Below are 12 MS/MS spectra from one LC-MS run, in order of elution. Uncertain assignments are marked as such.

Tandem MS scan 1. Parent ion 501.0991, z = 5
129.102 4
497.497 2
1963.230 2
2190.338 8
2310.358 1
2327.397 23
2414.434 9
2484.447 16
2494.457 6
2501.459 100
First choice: SSHKTFRIKRFLAKKQKQNR (60%)
Fragment ions:
129.102 4 unknown
497.497 2 parent-H2O⁵⁺
1963.230 2 unknown
2190.338 8 y17
2310.358 1 b19-NH3
2327.397 23 b19
2414.434 9 y19
2484.447 16 unknown
2494.457 6 unknown
2501.459 100 parent

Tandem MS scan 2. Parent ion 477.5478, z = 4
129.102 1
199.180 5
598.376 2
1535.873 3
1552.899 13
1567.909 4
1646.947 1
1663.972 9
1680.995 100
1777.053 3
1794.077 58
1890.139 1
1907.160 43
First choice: IIKGVRKANTVERRGPL (90%)
Formula: C83H151N29O22 | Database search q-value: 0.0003 | Order not fixed by the main ion series: G4-E12, R13-L17
Fragment ions:
129.102 1 unknown
199.180 5 a2
598.376 2 y5
1535.873 3 y14-NH3
1552.899 13 y14
1567.909 4 unknown
1646.947 1 unknown
1663.972 9 y15-NH3
1680.995 100 y15
1777.053 3 y16-NH3
1794.077 58 y16
1890.139 1 unknown
1907.160 43 parent

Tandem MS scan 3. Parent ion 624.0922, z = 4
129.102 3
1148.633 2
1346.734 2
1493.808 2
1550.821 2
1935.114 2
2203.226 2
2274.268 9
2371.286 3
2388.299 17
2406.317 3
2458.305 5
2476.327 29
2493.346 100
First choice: YNRRFVNVVPTFGKKKGPNANS (90%)
Formula: C112H177N35O30 | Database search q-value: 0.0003 | Order not fixed by the main ion series: Y1-V9, P10-T11, G17-N19
Fragment ions:
129.102 3 unknown
1148.633 2 b9
1346.734 2 b11
1493.808 2 b12
1550.821 2 b13
1935.114 2 b16
2203.226 2 b19
2274.268 9 b20
2371.286 3 b21-NH3
2388.299 17 b21
2406.317 3 unknown
2458.305 5 unknown
2476.327 29 unknown
2493.346 100 parent

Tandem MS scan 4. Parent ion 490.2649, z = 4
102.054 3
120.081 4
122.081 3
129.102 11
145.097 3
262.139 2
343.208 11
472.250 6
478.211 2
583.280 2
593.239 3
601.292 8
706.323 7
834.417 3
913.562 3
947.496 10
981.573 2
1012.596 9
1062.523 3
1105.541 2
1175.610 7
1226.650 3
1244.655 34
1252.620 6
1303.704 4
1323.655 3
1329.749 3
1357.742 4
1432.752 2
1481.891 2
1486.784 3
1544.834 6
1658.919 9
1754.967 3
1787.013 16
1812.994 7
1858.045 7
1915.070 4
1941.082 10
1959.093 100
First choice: GTMRKILISEDLEEPRA (90%)
Formula: C83H144N24O28S | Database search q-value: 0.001 | Protein: Low-density lipoprotein receptor-related protein (LRP6, A0AAA9SKW4) | Order not fixed by the main ion series: G1-I8, S9-D11, P15-A17
Fragment ions:
102.054 3 imm. E
120.081 4 unknown
122.081 3 unknown
129.102 11 unknown
145.097 3 unknown
262.139 2 unknown
343.208 11 y3
472.250 6 y4
478.211 2 unknown
583.280 2 y5-H2O
593.239 3 unknown
601.292 8 y5
706.323 7 unknown
834.417 3 unknown
913.562 3 b8
947.496 10 unknown
981.573 2 unknown
1012.596 9 unknown
1062.523 3 unknown
1105.541 2 unknown
1175.610 7 unknown
1226.650 3 b11-H2O
1244.655 34 b11
1252.620 6 unknown
1303.704 4 unknown
1323.655 3 unknown
1329.749 3 a12
1357.742 4 b12
1432.752 2 unknown
1481.891 2 unknown
1486.784 3 b13
1544.834 6 unknown
1658.919 9 unknown
1754.967 3 unknown
1787.013 16 unknown
1812.994 7 unknown
1858.045 7 unknown
1915.070 4 unknown
1941.082 10 unknown
1959.093 100 unknown

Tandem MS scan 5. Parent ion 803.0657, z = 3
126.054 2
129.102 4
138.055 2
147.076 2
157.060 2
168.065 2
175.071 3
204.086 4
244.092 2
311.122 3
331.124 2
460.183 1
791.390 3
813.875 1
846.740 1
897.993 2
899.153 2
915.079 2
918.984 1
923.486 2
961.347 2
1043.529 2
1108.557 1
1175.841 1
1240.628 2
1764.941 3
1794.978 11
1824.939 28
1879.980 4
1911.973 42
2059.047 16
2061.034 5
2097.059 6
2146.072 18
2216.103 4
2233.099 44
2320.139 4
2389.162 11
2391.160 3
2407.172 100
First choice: SSSSFSPSDRVYALKDKLQYE (90%)
Formula: C106H163N27O37 | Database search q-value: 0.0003 | Protein: Interleukin 21 receptor (IL21R, E1BBE5) | Order not fixed by the main ion series: P7-L14, K15-Q19, Y20-E21
Fragment ions:
126.054 2 unknown
129.102 4 unknown
138.055 2 unknown
147.076 2 a2
157.060 2 b2-H2O
168.065 2 unknown
175.071 3 b2
204.086 4 unknown
244.092 2 b3-H2O
311.122 3 y2
331.124 2 b4-H2O
460.183 1 unknown
791.390 3 unknown
813.875 1 unknown
846.740 1 unknown
897.993 2 unknown
899.153 2 unknown
915.079 2 unknown
918.984 1 unknown
923.486 2 y7
961.347 2 unknown
1043.529 2 unknown
1108.557 1 unknown
1175.841 1 unknown
1240.628 2 unknown
1764.941 3 unknown
1794.978 11 unknown
1824.939 28 y15
1879.980 4 unknown
1911.973 42 y16
2059.047 16 y17
2061.034 5 unknown
2097.059 6 b19
2146.072 18 y18
2216.103 4 unknown
2233.099 44 y19
2320.139 4 y20
2389.162 11 unknown
2391.160 3 unknown
2407.172 100 parent

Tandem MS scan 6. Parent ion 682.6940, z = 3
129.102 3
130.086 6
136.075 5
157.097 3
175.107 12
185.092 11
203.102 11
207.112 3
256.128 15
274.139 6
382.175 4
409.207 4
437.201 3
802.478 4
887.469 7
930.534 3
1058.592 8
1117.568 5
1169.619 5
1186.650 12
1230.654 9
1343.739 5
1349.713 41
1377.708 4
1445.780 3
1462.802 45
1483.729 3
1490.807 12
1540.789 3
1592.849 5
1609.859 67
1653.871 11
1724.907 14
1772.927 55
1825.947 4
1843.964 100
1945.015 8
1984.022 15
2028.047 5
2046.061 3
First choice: TTAYFLYQQQGRLDKLT (99%)
Formula: C93H144N24O28 | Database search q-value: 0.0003 | Order not fixed by the main ion series: G11-T17
Fragment ions:
129.102 3 unknown
130.086 6 unknown
136.075 5 imm. Y
157.097 3 unknown
175.107 12 a2
185.092 11 b2-H2O
203.102 11 b2
207.112 3 unknown
256.128 15 b3-H2O
274.139 6 b3
382.175 4 AYF internal
409.207 4 a4
437.201 3 b4
802.478 4 y7
887.469 7 unknown
930.534 3 y8
1058.592 8 y9
1117.568 5 unknown
1169.619 5 y10-NH3
1186.650 12 y10
1230.654 9 unknown
1343.739 5 unknown
1349.713 41 y11
1377.708 4 unknown
1445.780 3 y12-NH3
1462.802 45 y12
1483.729 3 unknown
1490.807 12 unknown
1540.789 3 unknown
1592.849 5 y13-NH3
1609.859 67 y13
1653.871 11 unknown
1724.907 14 unknown
1772.927 55 y14
1825.947 4 y15-H2O
1843.964 100 y15
1945.015 8 y16
1984.022 15 unknown
2028.047 5 unknown
2046.061 3 parent

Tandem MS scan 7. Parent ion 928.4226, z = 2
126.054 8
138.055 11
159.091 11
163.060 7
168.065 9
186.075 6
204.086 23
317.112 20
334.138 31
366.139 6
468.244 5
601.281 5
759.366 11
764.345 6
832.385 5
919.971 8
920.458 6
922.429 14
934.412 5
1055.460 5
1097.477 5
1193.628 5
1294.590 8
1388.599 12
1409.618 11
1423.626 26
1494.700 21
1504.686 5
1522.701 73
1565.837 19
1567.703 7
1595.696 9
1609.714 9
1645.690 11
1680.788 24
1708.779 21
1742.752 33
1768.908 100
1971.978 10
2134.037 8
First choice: LPGAEYQYKEDEVWE (99%)
Formula: C85H118N18O29 | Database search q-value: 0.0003 | Protein: Bone morphogenetic protein 3 (BMP3, P22444) | Order not fixed by the main ion series: G3-E5, Y6-Q7, K9-D11
Fragment ions:
126.054 8 unknown
138.055 11 unknown
159.091 11 imm. W
163.060 7 unknown
168.065 9 unknown
186.075 6 unknown
204.086 23 unknown
317.112 20 unknown
334.138 31 y2
366.139 6 unknown
468.244 5 b5
601.281 5 unknown
759.366 11 b7
764.345 6 unknown
832.385 5 unknown
919.971 8 unknown
920.458 6 unknown
922.429 14 b8
934.412 5 y7
1055.460 5 unknown
1097.477 5 y8
1193.628 5 unknown
1294.590 8 b11
1388.599 12 y10
1409.618 11 unknown
1423.626 26 b12
1494.700 21 a13
1504.686 5 b13-H2O
1522.701 73 b13
1565.837 19 unknown
1567.703 7 unknown
1595.696 9 unknown
1609.714 9 unknown
1645.690 11 y13
1680.788 24 a14
1708.779 21 b14
1742.752 33 y14
1768.908 100 unknown
1971.978 10 unknown
2134.037 8 unknown

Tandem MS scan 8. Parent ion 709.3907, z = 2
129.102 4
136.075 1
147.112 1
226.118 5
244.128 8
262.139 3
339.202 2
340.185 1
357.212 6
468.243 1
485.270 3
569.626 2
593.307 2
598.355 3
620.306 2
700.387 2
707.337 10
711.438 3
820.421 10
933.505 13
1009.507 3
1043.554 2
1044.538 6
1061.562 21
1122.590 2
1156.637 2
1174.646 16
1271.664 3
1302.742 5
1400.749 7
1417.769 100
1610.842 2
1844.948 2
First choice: DKIQLISNMLDK (99%)
Formula: C61H108N16O20S | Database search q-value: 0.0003 | Protein: Phosphoglycerate kinase 1 (PGK1, Q3T0P6) | Order not fixed by the main ion series: N8-M9
Fragment ions:
129.102 4 y1-H2O
136.075 1 unknown
147.112 1 y1
226.118 5 b2-H2O
244.128 8 b2
262.139 3 y2
339.202 2 b3-H2O
340.185 1 b3-NH3
357.212 6 b3
468.243 1 b4-NH3
485.270 3 b4
569.626 2 unknown
593.307 2 unknown
598.355 3 b5
620.306 2 y5
700.387 2 parent-H2O²⁺
707.337 10 y6
711.438 3 b6
820.421 10 y7
933.505 13 y8
1009.507 3 unknown
1043.554 2 b9
1044.538 6 y9-NH3
1061.562 21 y9
1122.590 2 unknown
1156.637 2 b10
1174.646 16 y10
1271.664 3 b11
1302.742 5 y11
1400.749 7 unknown
1417.769 100 parent
1610.842 2 unknown
1844.948 2 unknown

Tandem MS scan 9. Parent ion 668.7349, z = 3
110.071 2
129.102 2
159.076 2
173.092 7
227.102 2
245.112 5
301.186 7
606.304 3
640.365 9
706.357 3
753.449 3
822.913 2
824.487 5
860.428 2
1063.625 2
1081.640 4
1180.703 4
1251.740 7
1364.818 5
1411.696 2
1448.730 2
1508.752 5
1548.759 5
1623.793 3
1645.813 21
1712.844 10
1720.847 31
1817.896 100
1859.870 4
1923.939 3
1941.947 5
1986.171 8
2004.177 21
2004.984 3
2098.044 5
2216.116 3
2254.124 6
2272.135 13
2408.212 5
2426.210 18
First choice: EAKRLLLQEVALPEIPGK (90%)
Formula: C91H158N24O26 | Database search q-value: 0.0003 | Protein: Pregnancy zone protein (LOC506828, F1MJK3) | Order not fixed by the main ion series: E1-E9, P13-I15, P16-K18
Fragment ions:
110.071 2 unknown
129.102 2 y1-H2O
159.076 2 unknown
173.092 7 a2
227.102 2 unknown
245.112 5 unknown
301.186 7 y3
606.304 3 unknown
640.365 9 y6
706.357 3 unknown
753.449 3 y7
822.913 2 unknown
824.487 5 y8
860.428 2 unknown
1063.625 2 b9-H2O
1081.640 4 b9
1180.703 4 b10
1251.740 7 b11
1364.818 5 b12
1411.696 2 unknown
1448.730 2 unknown
1508.752 5 unknown
1548.759 5 unknown
1623.793 3 unknown
1645.813 21 unknown
1712.844 10 unknown
1720.847 31 unknown
1817.896 100 unknown
1859.870 4 unknown
1923.939 3 unknown
1941.947 5 unknown
1986.171 8 unknown
2004.177 21 parent
2004.984 3 unknown
2098.044 5 unknown
2216.116 3 unknown
2254.124 6 unknown
2272.135 13 unknown
2408.212 5 unknown
2426.210 18 unknown

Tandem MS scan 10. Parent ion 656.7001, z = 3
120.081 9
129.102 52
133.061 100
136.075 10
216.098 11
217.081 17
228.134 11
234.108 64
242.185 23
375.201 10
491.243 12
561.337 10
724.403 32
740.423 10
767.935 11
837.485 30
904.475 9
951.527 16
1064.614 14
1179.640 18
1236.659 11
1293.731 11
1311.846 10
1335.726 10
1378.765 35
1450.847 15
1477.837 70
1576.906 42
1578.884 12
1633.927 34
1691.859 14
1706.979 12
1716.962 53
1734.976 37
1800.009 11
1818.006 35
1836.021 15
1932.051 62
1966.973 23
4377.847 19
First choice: LKAFTYINLDKAVVGTTN (98%)
Formula: C90H146N22O27 | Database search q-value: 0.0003 | Protein: Transferrin receptor protein 1 (TFRC, A0AAA9U1C1) | Order not fixed by the main ion series: L1-K2, A3-T5, K11-A12
Fragment ions:
120.081 9 imm. F
129.102 52 unknown
133.061 100 y1
136.075 10 imm. Y
216.098 11 y2-H2O
217.081 17 y2-NH3
228.134 11 IN internal
234.108 64 y2
242.185 23 b2
375.201 10 unknown
491.243 12 y5
561.337 10 b5
724.403 32 b6
740.423 10 unknown
767.935 11 unknown
837.485 30 b7
904.475 9 y9
951.527 16 b8
1064.614 14 b9
1179.640 18 b10
1236.659 11 unknown
1293.731 11 unknown
1311.846 10 unknown
1335.726 10 unknown
1378.765 35 b12
1450.847 15 unknown
1477.837 70 b13
1576.906 42 b14
1578.884 12 unknown
1633.927 34 b15
1691.859 14 unknown
1706.979 12 a16
1716.962 53 b16-H2O
1734.976 37 b16
1800.009 11 unknown
1818.006 35 b17-H2O
1836.021 15 b17
1932.051 62 unknown
1966.973 23 unknown
4377.847 19 unknown

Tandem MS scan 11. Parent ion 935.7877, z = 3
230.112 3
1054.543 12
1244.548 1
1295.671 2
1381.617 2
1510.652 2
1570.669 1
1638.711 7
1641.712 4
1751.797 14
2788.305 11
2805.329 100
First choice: [Acetyl]-MEDQRDLISNHEQLPMLGQRPGAQ (60%)
Fragment ions:
230.112 3 unknown
1054.543 12 y10
1244.548 1 b10
1295.671 2 y12
1381.617 2 b11
1510.652 2 b12
1570.669 1 unknown
1638.711 7 b13
1641.712 4 unknown
1751.797 14 b14
2788.305 11 unknown
2805.329 100 parent

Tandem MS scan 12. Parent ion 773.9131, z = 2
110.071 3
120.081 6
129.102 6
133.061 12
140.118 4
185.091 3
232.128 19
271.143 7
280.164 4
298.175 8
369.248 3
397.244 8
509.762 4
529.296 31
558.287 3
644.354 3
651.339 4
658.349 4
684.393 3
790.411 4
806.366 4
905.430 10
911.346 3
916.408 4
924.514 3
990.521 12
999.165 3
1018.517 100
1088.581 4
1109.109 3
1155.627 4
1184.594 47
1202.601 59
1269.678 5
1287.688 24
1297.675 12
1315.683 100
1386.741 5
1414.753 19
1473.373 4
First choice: LDYEERVLPSIVN (99%)
Formula: C69H111N17O23 | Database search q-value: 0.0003 | Protein: Prohibitin-2 (PHB2, Q2HJ97) | Order not fixed by the main ion series: L1-Y3, E4-R6
Fragment ions:
110.071 3 unknown
120.081 6 unknown
129.102 6 unknown
133.061 12 y1
140.118 4 unknown
185.091 3 PS internal
232.128 19 y2
271.143 7 unknown
280.164 4 LPS-H2O internal
298.175 8 LPS internal
369.248 3 unknown
397.244 8 VLPS internal
509.762 4 b8²⁺
529.296 31 y5
558.287 3 b9²⁺
644.354 3 unknown
651.339 4 y11-NH3²⁺
658.349 4 b11²⁺
684.393 3 unknown
790.411 4 unknown
806.366 4 b6
905.430 10 b7
911.346 3 unknown
916.408 4 unknown
924.514 3 unknown
990.521 12 a8
999.165 3 unknown
1018.517 100 b8
1088.581 4 unknown
1109.109 3 unknown
1155.627 4 y10
1184.594 47 b10-H2O
1202.601 59 b10
1269.678 5 unknown
1287.688 24 a11
1297.675 12 b11-H2O
1315.683 100 b11
1386.741 5 unknown
1414.753 19 b12
1473.373 4 unknown

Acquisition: The biological source of the sample is Bos taurus. Cell lysis, BoLA-I depletion then BoLA-DR immunoaffinity capture (ILA-21), acid elution, RP-HPLC fractionation with odd/even pooling; nanoLC-MS/MS on PepMap C18, HCD top20 on Orbitrap Fusion Lumos or Q Exactive HF-X. The experiment did not involve protease digestion of the sample.